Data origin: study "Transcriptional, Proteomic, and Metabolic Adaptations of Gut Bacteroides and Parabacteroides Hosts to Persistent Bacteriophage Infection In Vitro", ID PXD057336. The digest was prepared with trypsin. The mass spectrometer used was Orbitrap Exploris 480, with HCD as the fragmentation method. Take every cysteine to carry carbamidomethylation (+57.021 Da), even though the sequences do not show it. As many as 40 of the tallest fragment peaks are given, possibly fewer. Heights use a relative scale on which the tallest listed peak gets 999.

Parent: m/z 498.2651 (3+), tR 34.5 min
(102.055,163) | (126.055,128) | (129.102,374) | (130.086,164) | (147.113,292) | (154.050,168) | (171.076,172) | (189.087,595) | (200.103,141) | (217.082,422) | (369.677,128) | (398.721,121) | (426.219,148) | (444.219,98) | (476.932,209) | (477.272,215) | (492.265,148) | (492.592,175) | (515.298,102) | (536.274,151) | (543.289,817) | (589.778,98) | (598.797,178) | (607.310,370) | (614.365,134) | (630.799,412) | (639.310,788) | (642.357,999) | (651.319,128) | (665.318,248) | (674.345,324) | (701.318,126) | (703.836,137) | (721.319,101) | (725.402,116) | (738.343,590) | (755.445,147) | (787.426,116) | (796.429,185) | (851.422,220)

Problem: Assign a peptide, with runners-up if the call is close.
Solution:
- ERTGVVLSNKM[Oxidation]DK - 99%

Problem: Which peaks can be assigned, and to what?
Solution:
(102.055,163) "a1" | (126.055,128) "none" | (129.102,374) "y1-H2O" | (130.086,164) "y1-NH3" | (147.113,292) "y1" | (154.050,168) "none" | (171.076,172) "none" | (189.087,595) "none" | (200.103,141) "none" | (217.082,422) "none" | (369.677,128) "y6++" | (398.721,121) "none" | (426.219,148) "y7++" | (444.219,98) "b4" | (476.932,209) "parent-CH4SO+++" | (477.272,215) "parent-CH4SO+++ iso1" | (492.265,148) "parent-H2O+++" | (492.592,175) "parent-NH3+++" | (515.298,102) "a5" | (536.274,151) "none" | (543.289,817) "b5" | (589.778,98) "none" | (598.797,178) "none" | (607.310,370) "none" | (614.365,134) "a6" | (630.799,412) "none" | (639.310,788) "none" | (642.357,999) "b6" | (651.319,128) "y5" | (665.318,248) "b12-NH3++" | (674.345,324) "y6-CH4SO" | (701.318,126) "none" | (703.836,137) "none" | (721.319,101) "y6-NH3" | (725.402,116) "none" | (738.343,590) "y6" | (755.445,147) "b7" | (787.426,116) "y7-CH4SO" | (796.429,185) "none" | (851.422,220) "y7"